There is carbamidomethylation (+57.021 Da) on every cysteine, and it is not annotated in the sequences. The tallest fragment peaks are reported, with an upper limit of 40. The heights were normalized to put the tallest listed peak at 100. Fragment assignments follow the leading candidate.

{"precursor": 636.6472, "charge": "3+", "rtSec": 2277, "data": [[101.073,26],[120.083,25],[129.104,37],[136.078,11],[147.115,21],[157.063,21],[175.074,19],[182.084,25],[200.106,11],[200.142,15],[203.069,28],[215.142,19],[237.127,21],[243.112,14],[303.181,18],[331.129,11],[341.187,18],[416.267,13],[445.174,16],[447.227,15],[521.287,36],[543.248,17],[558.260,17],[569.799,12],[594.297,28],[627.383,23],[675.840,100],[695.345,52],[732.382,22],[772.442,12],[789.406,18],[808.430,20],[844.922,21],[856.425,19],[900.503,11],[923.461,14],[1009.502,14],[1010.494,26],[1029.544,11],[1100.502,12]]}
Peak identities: [(101.07, "immonium Q"), (120.08, "immonium F"), (129.10, "y1-H2O"), (147.12, "y1"), (175.07, "a2"), (203.07, "b2"), (215.14, "int(IT)"), (243.11, "int(QN)"), (331.13, "b3"), (341.19, "int(PDK)"), (445.17, "b4"), (447.23, "y4"), (543.25, "int(PDKSD)"), (558.26, "b5"), (569.80, "y10++"), (594.30, "y5"), (675.84, "y12++"), (695.35, "y6"), (732.38, "y13++"), (789.41, "y14++"), (808.43, "y7"), (844.92, "y15-NH3++"), (923.46, "y8"), (1010.49, "y9"), (1100.50, "b10")]
Best hit: SDQNLPDKSDITFNGEK
Chance of being right: 99%
Mods: none | Molecular formula: C80H126N22O32 | Precursor mass error: +15.1 ppm | Explained intensity: 70% | Observed mass: 1906.920 Da | Residues the ladder does not order: S1-D2, P6-D7, N14-E16
Likely also present: ELEQDQLIQR (2+, m/z 636.34): y2 303.18, y3 416.27, y6 772.44, y7 900.50, y8 1029.54

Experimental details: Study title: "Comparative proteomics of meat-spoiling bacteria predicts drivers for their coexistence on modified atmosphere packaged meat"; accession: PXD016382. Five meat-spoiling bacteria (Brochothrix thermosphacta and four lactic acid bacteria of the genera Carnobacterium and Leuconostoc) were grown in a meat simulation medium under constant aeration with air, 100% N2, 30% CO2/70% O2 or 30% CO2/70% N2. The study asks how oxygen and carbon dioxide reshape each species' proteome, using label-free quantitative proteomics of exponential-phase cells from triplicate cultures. Sample details: material: bacterial cells; medium: meat simulation medium; time: exponential growth phase. Proteins were subjected to digestion with trypsin. Acquired on Q Exactive HF-X with HCD.